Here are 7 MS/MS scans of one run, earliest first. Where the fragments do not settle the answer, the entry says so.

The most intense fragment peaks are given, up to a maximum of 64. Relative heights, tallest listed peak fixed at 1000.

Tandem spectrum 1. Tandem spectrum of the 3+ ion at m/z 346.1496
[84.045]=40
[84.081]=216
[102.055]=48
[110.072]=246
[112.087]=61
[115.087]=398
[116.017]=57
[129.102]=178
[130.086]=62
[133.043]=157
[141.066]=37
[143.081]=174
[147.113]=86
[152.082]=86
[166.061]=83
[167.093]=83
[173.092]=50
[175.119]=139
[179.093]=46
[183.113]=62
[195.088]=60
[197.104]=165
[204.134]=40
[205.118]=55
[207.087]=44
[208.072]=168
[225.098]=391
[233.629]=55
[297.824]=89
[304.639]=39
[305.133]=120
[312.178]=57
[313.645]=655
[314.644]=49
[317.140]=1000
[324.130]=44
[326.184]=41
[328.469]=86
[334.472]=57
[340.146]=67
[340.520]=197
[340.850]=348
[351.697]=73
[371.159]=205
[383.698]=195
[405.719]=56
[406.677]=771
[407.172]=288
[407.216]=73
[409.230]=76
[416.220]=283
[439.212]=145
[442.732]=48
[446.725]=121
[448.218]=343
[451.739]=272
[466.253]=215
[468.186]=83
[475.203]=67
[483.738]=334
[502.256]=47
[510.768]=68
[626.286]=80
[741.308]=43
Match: SHADC[Carbamidomethyl]PH[Carbamidomethyl]R, 70%
Fragment ions:
[84.045]=40 = ?
[84.081]=216 = ?
[102.055]=48 = ?
[110.072]=246 = immonium H
[112.087]=61 = immonium R-NH3
[115.087]=398 = ?
[116.017]=57 = ?
[129.102]=178 = ?
[130.086]=62 = ?
[133.043]=157 = immonium C(cam)
[141.066]=37 = ?
[143.081]=174 = ?
[147.113]=86 = ?
[152.082]=86 = ?
[166.061]=83 = ?
[167.093]=83 = ?
[173.092]=50 = ?
[175.119]=139 = y1
[179.093]=46 = ?
[183.113]=62 = ?
[195.088]=60 = ?
[197.104]=165 = a2
[204.134]=40 = ?
[205.118]=55 = ?
[207.087]=44 = b2-H2O
[208.072]=168 = ?
[225.098]=391 = b2
[233.629]=55 = y3^2+
[297.824]=89 = ?
[304.639]=39 = ?
[305.133]=120 = y4-NH3^2+
[312.178]=57 = ?
[313.645]=655 = y4^2+
[314.644]=49 = ?
[317.140]=1000 = y7^3+
[324.130]=44 = int(HAD)
[326.184]=41 = ?
[328.469]=86 = ?
[334.472]=57 = ?
[340.146]=67 = p-H2O^3+
[340.520]=197 = ?
[340.850]=348 = ?
[351.697]=73 = ?
[371.159]=205 = y5^2+
[383.698]=195 = ?
[405.719]=56 = ?
[406.677]=771 = y6^2+
[407.172]=288 = ?
[407.216]=73 = ?
[409.230]=76 = ?
[416.220]=283 = ?
[439.212]=145 = ?
[442.732]=48 = ?
[446.725]=121 = ?
[448.218]=343 = ?
[451.739]=272 = ?
[466.253]=215 = y3
[468.186]=83 = ?
[475.203]=67 = y7^2+
[483.738]=334 = ?
[502.256]=47 = ?
[510.768]=68 = ?
[626.286]=80 = y4
[741.308]=43 = y5

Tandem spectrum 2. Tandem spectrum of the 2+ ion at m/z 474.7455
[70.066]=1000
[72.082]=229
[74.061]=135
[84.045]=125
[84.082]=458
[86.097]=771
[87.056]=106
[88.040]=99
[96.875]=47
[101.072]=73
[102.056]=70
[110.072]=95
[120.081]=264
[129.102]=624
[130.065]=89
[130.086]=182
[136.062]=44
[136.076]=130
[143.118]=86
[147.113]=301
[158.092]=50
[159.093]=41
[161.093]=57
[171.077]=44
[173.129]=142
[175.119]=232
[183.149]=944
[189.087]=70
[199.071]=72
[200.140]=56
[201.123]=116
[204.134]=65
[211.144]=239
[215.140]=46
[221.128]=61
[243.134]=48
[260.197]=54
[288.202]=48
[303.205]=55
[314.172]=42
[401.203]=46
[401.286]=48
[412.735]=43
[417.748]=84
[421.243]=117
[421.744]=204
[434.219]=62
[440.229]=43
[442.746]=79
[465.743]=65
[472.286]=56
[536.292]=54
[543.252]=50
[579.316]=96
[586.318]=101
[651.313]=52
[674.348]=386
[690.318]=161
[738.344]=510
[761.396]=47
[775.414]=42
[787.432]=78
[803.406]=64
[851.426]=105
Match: PISDM[Oxidation]LTR, 99%
Mods: oxidation on M5
Formula: C39H69N11O14S
Matched intensity: 52%
Bond coverage: 5 of 7
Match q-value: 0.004
Stretches of unproven order: M5-T7
Fragment ions:
[70.066]=1000 = immonium P
[72.082]=229 = ?
[74.061]=135 = immonium T
[84.045]=125 = ?
[84.082]=458 = ?
[86.097]=771 = immonium L/I
[87.056]=106 = ?
[88.040]=99 = immonium D
[96.875]=47 = ?
[101.072]=73 = ?
[102.056]=70 = ?
[110.072]=95 = ?
[120.081]=264 = ?
[129.102]=624 = ?
[130.065]=89 = ?
[130.086]=182 = ?
[136.062]=44 = ?
[136.076]=130 = ?
[143.118]=86 = ?
[147.113]=301 = ?
[158.092]=50 = y1-NH3
[159.093]=41 = ?
[161.093]=57 = ?
[171.077]=44 = ?
[173.129]=142 = int(IS-CO)
[175.119]=232 = y1
[183.149]=944 = a2
[189.087]=70 = ?
[199.071]=72 = ?
[200.140]=56 = ?
[201.123]=116 = int(IS)
[204.134]=65 = ?
[211.144]=239 = b2
[215.140]=46 = int(LT)
[221.128]=61 = ?
[243.134]=48 = ?
[260.197]=54 = ?
[288.202]=48 = ?
[303.205]=55 = ?
[314.172]=42 = ?
[401.203]=46 = ?
[401.286]=48 = ?
[412.735]=43 = ?
[417.748]=84 = ?
[421.243]=117 = ?
[421.744]=204 = ?
[434.219]=62 = ?
[440.229]=43 = ?
[442.746]=79 = p-CH4SO^2+
[465.743]=65 = p-H2O^2+
[472.286]=56 = y4-CH4SO
[536.292]=54 = y4
[543.252]=50 = ?
[579.316]=96 = ?
[586.318]=101 = ?
[651.313]=52 = y5
[674.348]=386 = y6-CH4SO
[690.318]=161 = ?
[738.344]=510 = y6
[761.396]=47 = ?
[775.414]=42 = ?
[787.432]=78 = y7-CH4SO
[803.406]=64 = ?
[851.426]=105 = y7

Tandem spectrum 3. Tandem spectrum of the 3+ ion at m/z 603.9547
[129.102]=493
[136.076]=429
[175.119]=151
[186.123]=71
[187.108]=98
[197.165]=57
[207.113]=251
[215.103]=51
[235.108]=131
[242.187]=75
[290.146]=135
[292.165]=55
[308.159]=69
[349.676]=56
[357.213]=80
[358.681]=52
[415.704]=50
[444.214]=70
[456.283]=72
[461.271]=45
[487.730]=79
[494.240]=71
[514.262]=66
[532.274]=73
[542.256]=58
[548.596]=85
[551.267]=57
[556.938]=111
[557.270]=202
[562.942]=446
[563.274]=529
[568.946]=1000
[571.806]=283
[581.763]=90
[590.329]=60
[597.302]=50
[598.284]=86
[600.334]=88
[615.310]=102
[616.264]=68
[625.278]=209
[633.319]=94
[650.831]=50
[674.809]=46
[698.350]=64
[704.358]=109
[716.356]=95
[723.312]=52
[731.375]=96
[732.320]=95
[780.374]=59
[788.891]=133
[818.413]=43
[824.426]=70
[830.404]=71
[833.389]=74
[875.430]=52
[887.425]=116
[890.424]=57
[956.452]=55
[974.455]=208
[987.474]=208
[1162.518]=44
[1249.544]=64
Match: no confident match

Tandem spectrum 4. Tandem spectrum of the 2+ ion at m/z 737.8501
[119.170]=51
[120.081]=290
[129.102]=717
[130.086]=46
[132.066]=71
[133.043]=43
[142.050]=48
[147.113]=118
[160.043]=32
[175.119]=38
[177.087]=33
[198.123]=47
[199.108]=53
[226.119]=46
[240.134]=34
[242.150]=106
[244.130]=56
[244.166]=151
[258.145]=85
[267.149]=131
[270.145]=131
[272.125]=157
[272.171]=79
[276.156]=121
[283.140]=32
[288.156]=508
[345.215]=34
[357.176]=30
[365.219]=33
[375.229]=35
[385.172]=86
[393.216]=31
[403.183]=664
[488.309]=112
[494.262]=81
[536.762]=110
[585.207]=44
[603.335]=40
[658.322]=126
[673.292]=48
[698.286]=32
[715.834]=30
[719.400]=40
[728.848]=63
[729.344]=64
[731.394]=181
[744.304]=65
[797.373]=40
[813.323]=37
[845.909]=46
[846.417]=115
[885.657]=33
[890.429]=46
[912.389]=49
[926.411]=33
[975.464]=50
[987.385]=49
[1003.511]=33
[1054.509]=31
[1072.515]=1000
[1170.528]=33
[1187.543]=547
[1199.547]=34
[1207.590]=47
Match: TK[Carboxymethyl]DPEDGADLVEK, 35% / [Carboxymethyl]-TKDPEDGADLVEK, 5%
Fragment ions for the leading candidate:
[119.170]=51 = ?
[120.081]=290 = ?
[129.102]=717 = y1-H2O
[130.086]=46 = y1-NH3
[132.066]=71 = ?
[133.043]=43 = ?
[142.050]=48 = ?
[147.113]=118 = y1
[160.043]=32 = ?
[175.119]=38 = ?
[177.087]=33 = ?
[198.123]=47 = ?
[199.108]=53 = ?
[226.119]=46 = ?
[240.134]=34 = ?
[242.150]=106 = ?
[244.130]=56 = ?
[244.166]=151 = ?
[258.145]=85 = y2-H2O
[267.149]=131 = ?
[270.145]=131 = b2-H2O
[272.125]=157 = ?
[272.171]=79 = ?
[276.156]=121 = y2
[283.140]=32 = ?
[288.156]=508 = b2
[345.215]=34 = ?
[357.176]=30 = int(GADL)
[365.219]=33 = ?
[375.229]=35 = ?
[385.172]=86 = b3-H2O
[393.216]=31 = ?
[403.183]=664 = b3
[488.309]=112 = y4
[494.262]=81 = ?
[536.762]=110 = y10^2+
[585.207]=44 = ?
[603.335]=40 = y5
[658.322]=126 = ?
[673.292]=48 = ?
[698.286]=32 = ?
[715.834]=30 = ?
[719.400]=40 = ?
[728.848]=63 = p-H2O^2+
[729.344]=64 = p-H2O^2+ M+1
[731.394]=181 = y7
[744.304]=65 = b6
[797.373]=40 = ?
[813.323]=37 = ?
[845.909]=46 = ?
[846.417]=115 = y8
[885.657]=33 = ?
[890.429]=46 = ?
[912.389]=49 = ?
[926.411]=33 = ?
[975.464]=50 = y9
[987.385]=49 = b9
[1003.511]=33 = ?
[1054.509]=31 = y10-H2O
[1072.515]=1000 = y10
[1170.528]=33 = ?
[1187.543]=547 = y11
[1199.547]=34 = b11
[1207.590]=47 = ?

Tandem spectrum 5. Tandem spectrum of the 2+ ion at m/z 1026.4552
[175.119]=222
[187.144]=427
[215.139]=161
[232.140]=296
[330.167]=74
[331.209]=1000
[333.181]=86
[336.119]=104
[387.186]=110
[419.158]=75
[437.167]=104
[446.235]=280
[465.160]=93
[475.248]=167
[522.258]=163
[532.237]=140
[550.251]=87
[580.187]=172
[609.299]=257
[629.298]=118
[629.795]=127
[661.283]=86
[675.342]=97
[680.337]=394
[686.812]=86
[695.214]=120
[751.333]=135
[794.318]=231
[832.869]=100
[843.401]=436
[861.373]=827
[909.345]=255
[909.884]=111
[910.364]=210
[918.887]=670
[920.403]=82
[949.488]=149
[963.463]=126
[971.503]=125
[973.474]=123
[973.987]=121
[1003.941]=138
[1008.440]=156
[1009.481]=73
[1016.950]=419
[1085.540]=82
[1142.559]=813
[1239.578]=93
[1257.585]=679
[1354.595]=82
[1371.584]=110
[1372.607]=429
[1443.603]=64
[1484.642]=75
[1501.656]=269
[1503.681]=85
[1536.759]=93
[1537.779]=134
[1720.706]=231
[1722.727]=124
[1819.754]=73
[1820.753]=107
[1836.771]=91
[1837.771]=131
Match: TIDGYEDN[Deamidated]GNKYAYDVGR via the M+1 peak, 90%
Mods: deamidation on N8
Formula: C88H127N23O34
Matched intensity: 83%
Bond coverage: 16 of 17
Stretches of unproven order: T1-I2
Fragment ions:
[175.119]=222 = y1
[187.144]=427 = a2
[215.139]=161 = b2
[232.140]=296 = y2
[330.167]=74 = b3
[331.209]=1000 = y3
[333.181]=86 = ?
[336.119]=104 = int(DGY)
[387.186]=110 = b4
[419.158]=75 = ?
[437.167]=104 = ?
[446.235]=280 = y4
[465.160]=93 = int(DGYE)
[475.248]=167 = ?
[522.258]=163 = a5
[532.237]=140 = b5-H2O
[550.251]=87 = b5
[580.187]=172 = ?
[609.299]=257 = y5
[629.298]=118 = y11^2+
[629.795]=127 = y11^2+ M+1
[661.283]=86 = b6-H2O
[675.342]=97 = ?
[680.337]=394 = y6
[686.812]=86 = y12^2+
[695.214]=120 = ?
[751.333]=135 = y13^2+
[794.318]=231 = b7
[832.869]=100 = y14^2+
[843.401]=436 = y7
[861.373]=827 = y15^2+
[909.345]=255 = b8
[909.884]=111 = y16-H2O^2+
[910.364]=210 = y16-NH3^2+
[918.887]=670 = y16^2+
[920.403]=82 = ?
[949.488]=149 = ?
[963.463]=126 = ?
[971.503]=125 = y8
[973.474]=123 = ?
[973.987]=121 = ?
[1003.941]=138 = ?
[1008.440]=156 = ?
[1009.481]=73 = ?
[1016.950]=419 = p-H2O^2+
[1085.540]=82 = y9
[1142.559]=813 = y10
[1239.578]=93 = y11-H2O
[1257.585]=679 = y11
[1354.595]=82 = y12-H2O
[1371.584]=110 = b12
[1372.607]=429 = y12
[1443.603]=64 = ?
[1484.642]=75 = y13-NH3
[1501.656]=269 = y13
[1503.681]=85 = ?
[1536.759]=93 = ?
[1537.779]=134 = ?
[1720.706]=231 = b15
[1722.727]=124 = ?
[1819.754]=73 = b16
[1820.753]=107 = b16 M+1
[1836.771]=91 = y16
[1837.771]=131 = y16 M+1

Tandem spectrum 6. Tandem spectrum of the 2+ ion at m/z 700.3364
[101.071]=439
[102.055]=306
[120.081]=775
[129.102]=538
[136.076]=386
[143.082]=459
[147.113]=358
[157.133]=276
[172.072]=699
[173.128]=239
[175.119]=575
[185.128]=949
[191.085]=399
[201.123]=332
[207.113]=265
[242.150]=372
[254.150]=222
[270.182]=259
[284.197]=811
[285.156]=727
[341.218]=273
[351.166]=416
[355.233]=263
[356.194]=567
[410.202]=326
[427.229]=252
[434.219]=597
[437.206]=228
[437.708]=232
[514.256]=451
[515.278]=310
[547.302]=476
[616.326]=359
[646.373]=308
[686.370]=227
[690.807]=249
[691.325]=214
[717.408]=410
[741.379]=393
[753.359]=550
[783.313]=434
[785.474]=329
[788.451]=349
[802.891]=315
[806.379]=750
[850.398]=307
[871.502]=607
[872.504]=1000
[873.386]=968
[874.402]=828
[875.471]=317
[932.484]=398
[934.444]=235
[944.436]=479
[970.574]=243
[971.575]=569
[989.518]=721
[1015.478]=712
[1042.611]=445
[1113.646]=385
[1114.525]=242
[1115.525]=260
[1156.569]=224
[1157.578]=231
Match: FDM[Oxidation]GGSAAVLGAMR via the M+1 peak, 90%
Mods: oxidation on M3
Formula: C58H95N17O19S2
Matched intensity: 17%
Bond coverage: 8 of 13
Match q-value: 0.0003
Stretches of unproven order: F1-M3, G11-M13
Fragment ions:
[101.071]=439 = ?
[102.055]=306 = ?
[120.081]=775 = immonium F
[129.102]=538 = ?
[136.076]=386 = ?
[143.082]=459 = ?
[147.113]=358 = ?
[157.133]=276 = ?
[172.072]=699 = ?
[173.128]=239 = ?
[175.119]=575 = y1
[185.128]=949 = ?
[191.085]=399 = ?
[201.123]=332 = ?
[207.113]=265 = ?
[242.150]=372 = ?
[254.150]=222 = ?
[270.182]=259 = ?
[284.197]=811 = ?
[285.156]=727 = ?
[341.218]=273 = ?
[351.166]=416 = ?
[355.233]=263 = ?
[356.194]=567 = ?
[410.202]=326 = ?
[427.229]=252 = ?
[434.219]=597 = y4
[437.206]=228 = ?
[437.708]=232 = ?
[514.256]=451 = ?
[515.278]=310 = ?
[547.302]=476 = y5
[616.326]=359 = ?
[646.373]=308 = y6
[686.370]=227 = ?
[690.807]=249 = ?
[691.325]=214 = p-NH3^2+
[717.408]=410 = y7
[741.379]=393 = ?
[753.359]=550 = ?
[783.313]=434 = ?
[785.474]=329 = ?
[788.451]=349 = y8
[802.891]=315 = ?
[806.379]=750 = ?
[850.398]=307 = ?
[871.502]=607 = ?
[872.504]=1000 = ?
[873.386]=968 = ?
[874.402]=828 = ?
[875.471]=317 = y9
[932.484]=398 = ?
[934.444]=235 = ?
[944.436]=479 = ?
[970.574]=243 = ?
[971.575]=569 = ?
[989.518]=721 = y11
[1015.478]=712 = ?
[1042.611]=445 = ?
[1113.646]=385 = ?
[1114.525]=242 = ?
[1115.525]=260 = ?
[1156.569]=224 = ?
[1157.578]=231 = ?

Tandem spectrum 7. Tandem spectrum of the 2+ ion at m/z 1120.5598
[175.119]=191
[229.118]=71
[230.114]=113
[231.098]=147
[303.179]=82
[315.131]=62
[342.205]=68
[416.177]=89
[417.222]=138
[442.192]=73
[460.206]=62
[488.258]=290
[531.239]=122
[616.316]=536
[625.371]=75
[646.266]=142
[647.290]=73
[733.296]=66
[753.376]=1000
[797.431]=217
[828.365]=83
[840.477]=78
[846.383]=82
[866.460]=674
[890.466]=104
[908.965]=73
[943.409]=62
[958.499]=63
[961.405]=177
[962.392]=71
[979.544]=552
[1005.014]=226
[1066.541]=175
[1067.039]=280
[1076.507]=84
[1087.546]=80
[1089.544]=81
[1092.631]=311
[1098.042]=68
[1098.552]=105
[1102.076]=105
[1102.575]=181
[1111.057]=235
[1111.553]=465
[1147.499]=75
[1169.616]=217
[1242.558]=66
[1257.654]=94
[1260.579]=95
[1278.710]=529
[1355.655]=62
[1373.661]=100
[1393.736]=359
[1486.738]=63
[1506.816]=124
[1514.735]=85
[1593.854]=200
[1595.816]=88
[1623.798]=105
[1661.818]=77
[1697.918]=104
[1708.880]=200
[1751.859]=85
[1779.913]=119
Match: TETQADSLDWLLLHQANQR via the M+1 peak, 99%
Mods: none
Formula: C96H151N29O33
Matched intensity: 79%
Bond coverage: 16 of 18
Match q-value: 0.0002
Stretches of unproven order: T1-E2, T3-Q4
Fragment ions:
[175.119]=191 = y1
[229.118]=71 = int(LD)
[230.114]=113 = int(TQ)
[231.098]=147 = b2
[303.179]=82 = y2
[315.131]=62 = int(QAD)
[342.205]=68 = ?
[416.177]=89 = int(TQAD)
[417.222]=138 = y3
[442.192]=73 = b4-H2O
[460.206]=62 = b4
[488.258]=290 = y4
[531.239]=122 = b5
[616.316]=536 = y5
[625.371]=75 = ?
[646.266]=142 = b6
[647.290]=73 = ?
[733.296]=66 = b7
[753.376]=1000 = y6
[797.431]=217 = y13^2+
[828.365]=83 = b8-H2O
[840.477]=78 = ?
[846.383]=82 = b8
[866.460]=674 = y7
[890.466]=104 = y15^2+
[908.965]=73 = ?
[943.409]=62 = b9-H2O
[958.499]=63 = ?
[961.405]=177 = b9
[962.392]=71 = ?
[979.544]=552 = y8
[1005.014]=226 = y17^2+
[1066.541]=175 = ?
[1067.039]=280 = ?
[1076.507]=84 = ?
[1087.546]=80 = ?
[1089.544]=81 = ?
[1092.631]=311 = y9
[1098.042]=68 = ?
[1098.552]=105 = ?
[1102.076]=105 = ?
[1102.575]=181 = ?
[1111.057]=235 = p-H2O^2+
[1111.553]=465 = p-NH3^2+
[1147.499]=75 = b10
[1169.616]=217 = ?
[1242.558]=66 = b11-H2O
[1257.654]=94 = ?
[1260.579]=95 = b11
[1278.710]=529 = y10
[1355.655]=62 = b12-H2O
[1373.661]=100 = b12
[1393.736]=359 = y11
[1486.738]=63 = b13
[1506.816]=124 = y12
[1514.735]=85 = ?
[1593.854]=200 = y13
[1595.816]=88 = a14
[1623.798]=105 = b14
[1661.818]=77 = ?
[1697.918]=104 = ?
[1708.880]=200 = y14
[1751.859]=85 = b15
[1779.913]=119 = y15

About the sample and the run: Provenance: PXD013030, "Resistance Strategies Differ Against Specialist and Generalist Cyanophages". The peptides come from proteins digested with trypsin. These are HCD spectra acquired on Q Exactive.